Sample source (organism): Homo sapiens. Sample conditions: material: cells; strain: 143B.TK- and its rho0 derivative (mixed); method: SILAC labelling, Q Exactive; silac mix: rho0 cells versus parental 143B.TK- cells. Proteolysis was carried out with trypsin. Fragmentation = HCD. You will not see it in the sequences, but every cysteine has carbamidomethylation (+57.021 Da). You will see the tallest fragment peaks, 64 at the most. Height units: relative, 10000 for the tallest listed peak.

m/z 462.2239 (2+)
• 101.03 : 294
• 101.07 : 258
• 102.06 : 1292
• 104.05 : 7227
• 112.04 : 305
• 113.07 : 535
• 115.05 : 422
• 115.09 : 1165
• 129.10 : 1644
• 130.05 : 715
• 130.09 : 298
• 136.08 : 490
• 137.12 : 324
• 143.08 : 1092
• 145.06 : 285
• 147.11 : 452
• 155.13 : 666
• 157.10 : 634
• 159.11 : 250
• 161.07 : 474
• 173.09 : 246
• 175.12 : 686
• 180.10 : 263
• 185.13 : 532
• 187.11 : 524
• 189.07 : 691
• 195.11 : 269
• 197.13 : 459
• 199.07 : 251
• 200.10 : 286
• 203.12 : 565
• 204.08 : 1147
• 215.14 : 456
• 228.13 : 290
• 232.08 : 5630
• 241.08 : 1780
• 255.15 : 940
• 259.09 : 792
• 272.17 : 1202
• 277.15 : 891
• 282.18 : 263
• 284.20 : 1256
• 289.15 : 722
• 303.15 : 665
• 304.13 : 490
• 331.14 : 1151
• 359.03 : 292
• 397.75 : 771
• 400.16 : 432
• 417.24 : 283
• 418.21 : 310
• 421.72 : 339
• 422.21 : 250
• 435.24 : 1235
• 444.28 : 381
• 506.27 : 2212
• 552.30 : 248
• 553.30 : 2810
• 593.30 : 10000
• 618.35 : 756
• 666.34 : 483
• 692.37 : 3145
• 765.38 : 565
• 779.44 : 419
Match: (+43.01)-GMVSAYPR
Probability correct: 99%
Not ruled out: nothing close
Molecular formula: C39H62N12O12S | Calculated monoisotopic mass: 922.4331 Da | Matched intensity: 57%
What each peak is: y(1) at 175.12, y(2) at 272.17, y(3) at 435.24, y(4) at 506.27, y(5) at 593.30, y(6) at 692.37, b(1) at 101.03, b(2) at 232.08, b(3) at 331.14, y(2)-NH3 at 255.15, y(3)-NH3 at 418.21, b(4)-H2O at 400.16, a(2) at 204.08, a(3) at 303.15, internal VS-CO at 159.11, internal VS at 187.11, immonium M at 104.05, immonium Y at 136.08